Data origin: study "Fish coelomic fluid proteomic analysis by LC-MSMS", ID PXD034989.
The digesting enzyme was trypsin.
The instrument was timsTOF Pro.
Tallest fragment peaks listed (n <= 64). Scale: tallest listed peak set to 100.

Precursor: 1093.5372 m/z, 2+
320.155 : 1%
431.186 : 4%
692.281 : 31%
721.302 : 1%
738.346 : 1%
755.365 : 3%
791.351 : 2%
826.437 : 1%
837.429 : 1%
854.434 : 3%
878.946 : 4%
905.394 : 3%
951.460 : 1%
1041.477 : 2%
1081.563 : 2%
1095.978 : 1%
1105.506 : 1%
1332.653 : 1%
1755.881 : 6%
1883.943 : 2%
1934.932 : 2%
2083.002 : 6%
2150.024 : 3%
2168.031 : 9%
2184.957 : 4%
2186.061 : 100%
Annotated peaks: b4 431.186 | y5 692.281 | b7-NH3 738.346 | b7 755.365 | y6 791.351 | a8 826.437 | b8 854.434 | y7 905.394 | b9-NH3 951.460 | b10 1081.563 | y9 1105.506 | y15 1755.881 | y16 1883.943 | prec 2186.061
Sequences that fit: {"TSNQPNLVNLSLNVPQC[Carbamidomethyl]C[Carbamidomethyl]K": "90%"}
Modifications: carbamidomethylation on C17 and carbamidomethylation on C18
Elemental formula: C90H152N28O31S2
Calculated monoisotopic mass: 2185.0620 Da
Bond coverage: 8 of 18
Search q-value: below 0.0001
Measured neutral mass: 2185.060 Da
Stretches of unproven order: T1-N3, P5-L7, N9-L10, S11-L12, P15-K19